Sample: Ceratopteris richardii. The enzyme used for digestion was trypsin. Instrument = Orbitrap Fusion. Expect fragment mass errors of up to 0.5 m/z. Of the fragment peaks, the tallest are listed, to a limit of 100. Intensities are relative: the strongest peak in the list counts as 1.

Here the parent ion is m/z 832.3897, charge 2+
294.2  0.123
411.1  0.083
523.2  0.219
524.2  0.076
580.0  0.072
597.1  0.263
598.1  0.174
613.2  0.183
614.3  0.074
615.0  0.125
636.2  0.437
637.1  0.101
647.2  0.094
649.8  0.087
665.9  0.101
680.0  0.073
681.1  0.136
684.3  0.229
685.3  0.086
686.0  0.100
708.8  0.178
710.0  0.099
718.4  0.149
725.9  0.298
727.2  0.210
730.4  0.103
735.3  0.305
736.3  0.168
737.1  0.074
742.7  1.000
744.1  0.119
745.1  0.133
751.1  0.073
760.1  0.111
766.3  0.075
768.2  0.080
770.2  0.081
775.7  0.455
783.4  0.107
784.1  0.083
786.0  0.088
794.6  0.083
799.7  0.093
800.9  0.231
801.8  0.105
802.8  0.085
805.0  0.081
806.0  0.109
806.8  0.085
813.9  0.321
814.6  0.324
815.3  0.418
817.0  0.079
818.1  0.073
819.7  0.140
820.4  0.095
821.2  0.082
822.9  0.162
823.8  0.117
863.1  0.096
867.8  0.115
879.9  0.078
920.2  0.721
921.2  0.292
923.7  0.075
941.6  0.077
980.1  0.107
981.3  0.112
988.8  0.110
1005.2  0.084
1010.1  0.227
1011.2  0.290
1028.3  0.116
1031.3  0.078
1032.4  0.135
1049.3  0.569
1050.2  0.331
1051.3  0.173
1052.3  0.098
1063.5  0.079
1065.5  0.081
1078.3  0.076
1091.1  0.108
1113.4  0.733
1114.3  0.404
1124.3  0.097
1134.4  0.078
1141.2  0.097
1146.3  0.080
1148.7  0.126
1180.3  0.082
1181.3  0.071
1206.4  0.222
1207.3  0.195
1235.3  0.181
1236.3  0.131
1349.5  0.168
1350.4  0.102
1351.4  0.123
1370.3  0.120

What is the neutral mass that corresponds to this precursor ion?
1662.765 Da, which is the difference m/z − 1.00728 multiplied by 2.

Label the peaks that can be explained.
294.2 y2; 523.2 y4; 636.2 y5; 735.3 y6; 863.1 y7; 920.2 y8; 1049.3 y9; 1235.3 y10; 1349.5 y11; 615.0 b5; 744.1 b6; 1028.3 b9; 1370.3 b12; 1031.3 y9-18; 411.1 b4-18; 597.1 b5-18; 727.2 b6-17; 784.1 b7-17; 1011.2 b9-17; 1124.3 b10-17; 524.2 y4 13C; 637.1 y5 13C; 736.3 y6 13C; 921.2 y8 13C; 1050.2 y9 13C; 1236.3 y10 13C; 1350.4 y11 13C

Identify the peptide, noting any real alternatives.
1. EGQNWEGQVLNDFK, probability 99%

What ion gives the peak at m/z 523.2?
That peak, m/z 523.2, is y4: the last 4 residues (NDFK), charge 1+.

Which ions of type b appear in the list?
b5, b6, b9 and b12.